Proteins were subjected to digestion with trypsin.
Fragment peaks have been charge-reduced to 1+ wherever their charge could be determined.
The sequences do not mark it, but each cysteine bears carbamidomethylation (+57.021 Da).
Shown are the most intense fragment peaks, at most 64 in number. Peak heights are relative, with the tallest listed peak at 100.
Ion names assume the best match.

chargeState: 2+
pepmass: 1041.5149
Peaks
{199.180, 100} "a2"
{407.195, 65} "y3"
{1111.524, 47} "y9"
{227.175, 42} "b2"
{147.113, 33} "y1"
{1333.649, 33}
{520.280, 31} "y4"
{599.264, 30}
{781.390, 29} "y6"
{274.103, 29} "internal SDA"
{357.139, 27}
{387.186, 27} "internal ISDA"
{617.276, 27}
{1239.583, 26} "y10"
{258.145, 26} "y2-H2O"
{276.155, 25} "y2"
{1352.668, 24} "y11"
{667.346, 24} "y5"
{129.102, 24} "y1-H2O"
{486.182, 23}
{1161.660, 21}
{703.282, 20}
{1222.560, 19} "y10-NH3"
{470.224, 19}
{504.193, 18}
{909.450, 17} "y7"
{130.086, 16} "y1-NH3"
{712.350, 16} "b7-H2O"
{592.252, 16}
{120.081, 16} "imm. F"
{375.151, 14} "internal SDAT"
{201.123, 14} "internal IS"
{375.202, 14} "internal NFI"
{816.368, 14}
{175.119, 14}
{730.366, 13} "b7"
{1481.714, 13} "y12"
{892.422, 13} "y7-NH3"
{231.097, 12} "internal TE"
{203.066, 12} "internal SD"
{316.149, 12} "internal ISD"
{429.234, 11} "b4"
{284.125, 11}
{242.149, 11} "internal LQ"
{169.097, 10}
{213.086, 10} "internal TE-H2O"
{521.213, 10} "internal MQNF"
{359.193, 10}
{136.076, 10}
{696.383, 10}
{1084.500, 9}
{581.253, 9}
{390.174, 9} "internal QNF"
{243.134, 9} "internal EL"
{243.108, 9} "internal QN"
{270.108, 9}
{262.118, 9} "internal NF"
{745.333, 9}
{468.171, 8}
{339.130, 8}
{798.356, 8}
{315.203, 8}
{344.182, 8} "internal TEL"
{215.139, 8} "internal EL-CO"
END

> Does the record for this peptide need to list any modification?
No, nothing to report.

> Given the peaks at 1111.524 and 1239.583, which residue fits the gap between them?
Gap 128.059: glutamine (Q), residue mass 128.059.

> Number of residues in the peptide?
Number of residues: 18.

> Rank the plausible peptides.
IISDATELQAMQNFIMEK [very high, 99%]

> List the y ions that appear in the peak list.
y1, y2, y3, y4, y5, y6, y7, y9, y10, y11 and y12.

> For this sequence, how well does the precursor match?
The calculated m/z is 1041.5159, so the error is -1.0 ppm.